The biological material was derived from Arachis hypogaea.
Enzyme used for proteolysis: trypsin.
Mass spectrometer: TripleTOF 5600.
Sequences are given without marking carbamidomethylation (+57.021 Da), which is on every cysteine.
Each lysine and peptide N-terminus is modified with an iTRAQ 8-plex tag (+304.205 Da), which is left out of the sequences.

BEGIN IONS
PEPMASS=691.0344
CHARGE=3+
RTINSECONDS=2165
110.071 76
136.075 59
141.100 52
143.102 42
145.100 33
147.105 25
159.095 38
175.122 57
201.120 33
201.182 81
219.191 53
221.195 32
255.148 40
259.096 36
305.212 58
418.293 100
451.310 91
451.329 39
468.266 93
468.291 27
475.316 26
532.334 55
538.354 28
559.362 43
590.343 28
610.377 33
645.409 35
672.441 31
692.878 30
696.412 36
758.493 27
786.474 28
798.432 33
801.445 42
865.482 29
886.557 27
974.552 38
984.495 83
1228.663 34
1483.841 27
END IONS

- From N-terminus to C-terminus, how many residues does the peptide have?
  16 amino acid residues.

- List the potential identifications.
  1. IHQDADISTNLASLLR 0.99

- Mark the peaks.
  110.071 imm H | 305.212 cleaved tag | 418.293 b(1) | 672.441 y(6) | 786.474 y(7) | 798.432 b(4) | 974.552 y(9) | 984.495 b(6)

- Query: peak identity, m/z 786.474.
  At m/z 786.474 the ion is y(7), which denotes the last 7 residues (NLASLLR), charge 1+.